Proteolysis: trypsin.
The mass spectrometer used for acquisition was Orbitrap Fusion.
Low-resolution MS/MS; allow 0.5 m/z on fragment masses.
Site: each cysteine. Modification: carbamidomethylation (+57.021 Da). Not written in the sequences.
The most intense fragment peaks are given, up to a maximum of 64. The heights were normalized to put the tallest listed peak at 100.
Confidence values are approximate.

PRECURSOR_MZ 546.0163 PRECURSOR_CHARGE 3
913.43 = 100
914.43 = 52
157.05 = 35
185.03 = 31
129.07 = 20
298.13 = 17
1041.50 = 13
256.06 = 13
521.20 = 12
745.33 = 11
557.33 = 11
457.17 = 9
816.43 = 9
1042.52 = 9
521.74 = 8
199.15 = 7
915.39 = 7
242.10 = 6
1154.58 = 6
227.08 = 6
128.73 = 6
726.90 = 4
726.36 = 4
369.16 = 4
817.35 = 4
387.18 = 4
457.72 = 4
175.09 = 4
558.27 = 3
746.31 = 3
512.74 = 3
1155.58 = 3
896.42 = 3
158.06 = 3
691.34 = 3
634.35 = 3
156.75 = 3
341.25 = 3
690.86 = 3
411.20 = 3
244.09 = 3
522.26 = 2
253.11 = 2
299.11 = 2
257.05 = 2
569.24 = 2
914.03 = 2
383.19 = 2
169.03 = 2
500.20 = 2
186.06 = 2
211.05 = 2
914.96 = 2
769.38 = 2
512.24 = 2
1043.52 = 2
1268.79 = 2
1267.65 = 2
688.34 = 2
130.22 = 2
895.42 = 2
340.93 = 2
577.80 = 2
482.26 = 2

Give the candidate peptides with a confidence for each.
ALAILIKPAGMGLLVR (99%)

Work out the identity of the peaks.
{"157.05": "a2 or y1-H2O", "175.09": "y1", "185.03": "b2", "256.06": "b3", "298.13": "b6^2+", "387.18": "y3", "411.20": "b8^2+", "457.17": "y9^2+", "521.20": "y10^2+", "557.33": "y5", "558.27": "y5 M+1", "634.35": "y12^2+", "688.34": "y6", "691.34": "y13^2+", "726.90": "y14^2+", "745.33": "y7", "746.31": "y7 M+1", "816.43": "y8", "817.35": "y8 M+1", "896.42": "y9-NH3", "913.43": "y9", "1041.50": "y10", "1042.52": "y10 M+1", "1154.58": "y11", "1155.58": "y11 M+1"}

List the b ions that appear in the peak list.
b2, b3, b6 and b8.